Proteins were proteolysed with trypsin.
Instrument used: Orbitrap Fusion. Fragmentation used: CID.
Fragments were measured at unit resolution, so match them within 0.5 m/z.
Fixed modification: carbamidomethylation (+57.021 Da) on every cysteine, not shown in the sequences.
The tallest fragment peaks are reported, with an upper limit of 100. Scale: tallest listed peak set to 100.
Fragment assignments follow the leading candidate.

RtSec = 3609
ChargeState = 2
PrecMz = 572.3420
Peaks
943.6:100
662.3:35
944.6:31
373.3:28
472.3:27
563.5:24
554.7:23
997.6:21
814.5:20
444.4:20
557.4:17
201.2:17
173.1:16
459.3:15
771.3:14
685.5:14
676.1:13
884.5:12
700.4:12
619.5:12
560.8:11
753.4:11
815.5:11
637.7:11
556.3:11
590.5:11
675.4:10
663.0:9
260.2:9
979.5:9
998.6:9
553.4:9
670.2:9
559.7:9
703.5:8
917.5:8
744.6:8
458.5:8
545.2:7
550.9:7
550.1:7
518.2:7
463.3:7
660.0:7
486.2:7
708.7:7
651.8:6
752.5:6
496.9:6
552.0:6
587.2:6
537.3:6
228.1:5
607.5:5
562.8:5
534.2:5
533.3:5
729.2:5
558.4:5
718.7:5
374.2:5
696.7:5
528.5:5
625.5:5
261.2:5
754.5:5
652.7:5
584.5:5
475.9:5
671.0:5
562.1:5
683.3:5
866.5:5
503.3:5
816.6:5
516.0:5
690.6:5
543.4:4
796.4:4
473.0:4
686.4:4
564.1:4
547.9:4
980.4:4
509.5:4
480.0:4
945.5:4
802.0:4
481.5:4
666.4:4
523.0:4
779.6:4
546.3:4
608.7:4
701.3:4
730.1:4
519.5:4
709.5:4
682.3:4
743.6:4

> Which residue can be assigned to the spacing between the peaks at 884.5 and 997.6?
gap=113.1; residue=leucine or isoleucine (L/I); residue mass=113.1

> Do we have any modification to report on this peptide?
Nope.

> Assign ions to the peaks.
a2 at 173.1, b2 at 201.2, y2 at 260.2, y3 at 373.3, y3 M+1 at 374.2, y4 at 444.4, b4 at 459.3, y8^2 at 472.3, y5 at 557.4, y5 M+1 at 558.4, parent-H2O^2 at 563.5, b5 at 587.2, b6-H2O at 682.3, y6 at 685.5, y6 M+1 at 686.4, b6 at 700.4, b6 M+1 at 701.3, b7-H2O at 753.4, b7 at 771.3, y7 at 814.5, y7 M+1 at 815.5, b8-H2O at 866.5, b8 at 884.5, y8 at 943.6, y8 M+1 at 944.6, b9-H2O at 979.5, b9-H2O M+1 at 980.4, b9 at 997.6, b9 M+1 at 998.6

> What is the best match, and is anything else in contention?
SIEEQLALIK (prob. 99%)

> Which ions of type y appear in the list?
y2, y3, y4, y5, y6, y7 and y8.

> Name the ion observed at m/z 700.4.
Peak m/z 700.4 -> b6: the first 6 residues (SIEEQL), charge 1+.

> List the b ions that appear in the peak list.
b2, b4, b5, b6, b7, b8 and b9.

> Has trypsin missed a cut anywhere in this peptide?
No.